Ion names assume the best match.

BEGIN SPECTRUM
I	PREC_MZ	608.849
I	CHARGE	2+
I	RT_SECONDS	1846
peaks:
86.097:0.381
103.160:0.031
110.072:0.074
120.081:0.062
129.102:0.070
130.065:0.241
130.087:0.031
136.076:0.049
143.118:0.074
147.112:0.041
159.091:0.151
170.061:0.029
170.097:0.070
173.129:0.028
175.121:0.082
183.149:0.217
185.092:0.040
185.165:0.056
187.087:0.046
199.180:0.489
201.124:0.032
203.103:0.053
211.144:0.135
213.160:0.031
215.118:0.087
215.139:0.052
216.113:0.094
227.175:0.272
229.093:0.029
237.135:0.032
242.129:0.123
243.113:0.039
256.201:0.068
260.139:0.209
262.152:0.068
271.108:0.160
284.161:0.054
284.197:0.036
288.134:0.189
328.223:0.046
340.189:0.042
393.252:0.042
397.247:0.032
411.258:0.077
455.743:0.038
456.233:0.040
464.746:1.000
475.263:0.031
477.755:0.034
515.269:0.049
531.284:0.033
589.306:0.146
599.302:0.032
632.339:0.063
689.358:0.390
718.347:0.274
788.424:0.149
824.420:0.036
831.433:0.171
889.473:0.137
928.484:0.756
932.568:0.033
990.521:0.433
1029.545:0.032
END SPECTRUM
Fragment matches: y1 +R (175.12); y4 +ELN (531.28); y5 +T (632.34); y6 +G (689.36); y7 +V (788.42); y8 +T (889.47); y9 +T (990.52); b2 +II (227.18); b3 +T (328.22); b4-18 (411.26); a2 (199.18); imm. L/I (86.10)
Peptide: IITTVGTELNR [confident]
Molecular formula: C52H93N15O18 | Calculated monoisotopic mass: 1215.6823 Da | Matched intensity: 31% | Bonds covered: 7 of 10 | Source protein: Uncharacterized protein (PSYICH_LOCUS4432, A0A9P0GA08) | Order not fixed by the main ion series: E8-N10
Apparently also in the isolation window: WTPLENNVSR, charge 2, m/z 608.31; its peaks: y2 (262.15); b2 (288.13); y4 (475.26); y5 (589.31); y6 (718.35); y7 (831.43); y8 (928.48)

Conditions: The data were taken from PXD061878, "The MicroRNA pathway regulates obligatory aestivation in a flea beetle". organism=Psylliodes chrysocephalus. Proteolytic enzyme: trypsin. Spectra were acquired by HCD fragmentation; the instrument was Q Exactive.